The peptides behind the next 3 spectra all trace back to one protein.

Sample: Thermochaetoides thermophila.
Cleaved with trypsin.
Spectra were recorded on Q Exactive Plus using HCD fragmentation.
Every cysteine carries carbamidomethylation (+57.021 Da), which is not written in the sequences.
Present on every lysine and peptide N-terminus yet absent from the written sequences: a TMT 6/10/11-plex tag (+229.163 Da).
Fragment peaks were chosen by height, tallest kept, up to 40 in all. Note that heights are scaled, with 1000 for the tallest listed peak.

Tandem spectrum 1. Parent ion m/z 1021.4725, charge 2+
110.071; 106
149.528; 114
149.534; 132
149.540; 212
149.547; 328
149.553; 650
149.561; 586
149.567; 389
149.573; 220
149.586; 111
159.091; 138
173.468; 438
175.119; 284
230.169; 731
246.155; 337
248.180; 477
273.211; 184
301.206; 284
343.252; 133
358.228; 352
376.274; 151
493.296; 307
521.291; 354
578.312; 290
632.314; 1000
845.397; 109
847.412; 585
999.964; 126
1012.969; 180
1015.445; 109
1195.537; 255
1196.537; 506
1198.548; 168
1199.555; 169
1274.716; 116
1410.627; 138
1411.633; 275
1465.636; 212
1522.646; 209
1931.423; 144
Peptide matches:
* AGYGPGDYTSPDAWEAR	very strong, 99%
Matched peaks:
immonium W	159.091
y1	175.119
tag ion	230.169
y2	246.155
a1	273.211
b1	301.206
b2	358.228
a3	493.296
b3	521.291
b4	578.312
y5	632.314
b7	847.412
parent-17^2	1012.969
y9-17	1015.445
y10	1195.537
b10	1198.548
b10 isotope	1199.555
b12	1410.627

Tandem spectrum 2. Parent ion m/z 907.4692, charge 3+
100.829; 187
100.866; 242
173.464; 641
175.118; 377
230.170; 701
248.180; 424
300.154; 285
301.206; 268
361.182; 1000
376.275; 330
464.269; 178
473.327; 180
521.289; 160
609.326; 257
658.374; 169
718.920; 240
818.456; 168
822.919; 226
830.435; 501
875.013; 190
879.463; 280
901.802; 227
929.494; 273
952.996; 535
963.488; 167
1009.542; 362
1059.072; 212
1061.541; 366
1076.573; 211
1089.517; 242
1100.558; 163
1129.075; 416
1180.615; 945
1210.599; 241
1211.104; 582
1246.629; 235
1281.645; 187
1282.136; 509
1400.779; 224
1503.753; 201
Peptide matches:
* AYGPSLQDRPACVLFLVQDGER	very strong, 99%
Matched peaks:
y1	175.118
tag ion	230.170
b1	301.206
y3	361.182
b2	464.269
b3	521.289
b9^2	609.326
b6	818.456
b13^2	822.919
y14^2	830.435
b14^2	879.463
parent-17^3	901.802
b7-17	929.494
b15^2	952.996
y8	963.488
b16^2	1009.542
b17^2	1059.072
b8	1061.541
y9	1076.573
y19^2	1100.558
y20^2	1129.075
b19^2	1180.615
y21^2	1210.599
y21^2 isotope	1211.104
y13	1503.753

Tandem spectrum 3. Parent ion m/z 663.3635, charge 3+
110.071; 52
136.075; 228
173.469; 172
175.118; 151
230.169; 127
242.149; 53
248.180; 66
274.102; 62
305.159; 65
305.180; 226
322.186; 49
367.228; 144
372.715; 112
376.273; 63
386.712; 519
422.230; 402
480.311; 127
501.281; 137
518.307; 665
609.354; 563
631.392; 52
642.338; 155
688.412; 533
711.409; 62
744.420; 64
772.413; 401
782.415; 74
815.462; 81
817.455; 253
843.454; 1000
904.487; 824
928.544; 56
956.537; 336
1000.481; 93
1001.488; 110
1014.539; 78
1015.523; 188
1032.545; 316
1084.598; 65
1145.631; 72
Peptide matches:
* HLEYALQSEGIPVFR	very strong, 99%
Matched peaks:
immonium H	110.071
immonium Y	136.075
y1	175.118
tag ion	230.169
internal LQ	242.149
internal SEG	274.102
y2-17	305.159
b3^2	305.180
y2	322.186
b1	367.228
b4^2	386.712
b5^2	422.230
b2	480.311
y4-17	501.281
y4	518.307
b3	609.354
y5	631.392
y6	688.412
a4	744.420
b4	772.413
a5	815.462
y7	817.455
b5	843.454
y8	904.487
a6	928.544
b6	956.537
y9-18	1014.539
y9-17	1015.523
y9	1032.545
b7	1084.598
y10	1145.631

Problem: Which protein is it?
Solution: Glutathione synthetase (CTHT_0023990, G0S540, Chaetomium thermophilum).

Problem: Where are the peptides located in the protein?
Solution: AYGPSLQDRPACVLFLVQDGER (210-231), HLEYALQSEGIPVFR (238-252), AGYGPGDYTSPDAWEAR (291-307).

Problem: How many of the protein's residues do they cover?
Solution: 54/508 residues (11%).